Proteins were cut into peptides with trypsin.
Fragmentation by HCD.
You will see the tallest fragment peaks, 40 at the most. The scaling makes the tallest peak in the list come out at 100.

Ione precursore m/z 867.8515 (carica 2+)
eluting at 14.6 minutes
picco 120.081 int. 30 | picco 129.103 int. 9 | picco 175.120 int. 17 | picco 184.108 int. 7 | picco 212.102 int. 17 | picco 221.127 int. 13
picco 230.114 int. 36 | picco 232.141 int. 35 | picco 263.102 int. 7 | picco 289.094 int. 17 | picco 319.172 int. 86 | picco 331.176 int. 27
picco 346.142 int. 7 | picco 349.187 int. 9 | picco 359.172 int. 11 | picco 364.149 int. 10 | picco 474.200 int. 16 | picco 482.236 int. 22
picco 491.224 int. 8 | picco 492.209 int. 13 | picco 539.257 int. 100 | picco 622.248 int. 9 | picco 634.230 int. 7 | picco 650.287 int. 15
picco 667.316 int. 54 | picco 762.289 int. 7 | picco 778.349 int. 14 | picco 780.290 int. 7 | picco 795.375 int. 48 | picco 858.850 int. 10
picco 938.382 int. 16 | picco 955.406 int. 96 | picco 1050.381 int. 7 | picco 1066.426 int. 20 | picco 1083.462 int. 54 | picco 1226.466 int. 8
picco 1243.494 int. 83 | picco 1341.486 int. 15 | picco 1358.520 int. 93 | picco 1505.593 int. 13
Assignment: AGTFDC(cam)QC(cam)QQGYSGR (near certain, 99%)
Elemental formula: C69H103N23O26S2; Theoretical neutral mass: 1733.6886 Da; Error: -0.1 ppm; Backbone bonds with an ion: 12 of 14; Neutral mass: 1733.688 Da
Ions assigned: 539.257 y5+ | 955.406 y8+ | 1358.520 y11+ | 319.172 y3+ | 1243.494 y10+ | 667.316 y6+ | 1083.462 y9+ | 795.375 y7+ | 230.114 b3+ | 232.141 y2+ | 120.081 imm F | 482.236 y4+ | 289.094 internal-C(cam)Q | 175.120 y1+ | 212.102 b3-H2O+ | 474.200 b5-H2O+ | 938.382 y8-NH3+ | 650.287 y6-NH3+ | 1341.486 y11-NH3+ | 778.349 y7-NH3+ | 1505.593 y12+ | 492.209 b5+ | 359.172 b4-H2O+ | 858.850 prec-H2O++ | 364.149 internal-TFD | 622.248 y10++ | 1226.466 y10-NH3+ | 263.102 internal-FD | 762.289 b7-H2O+ | 634.230 b6-H2O+ | 1050.381 b9-H2O+ | 346.142 internal-TFD-H2O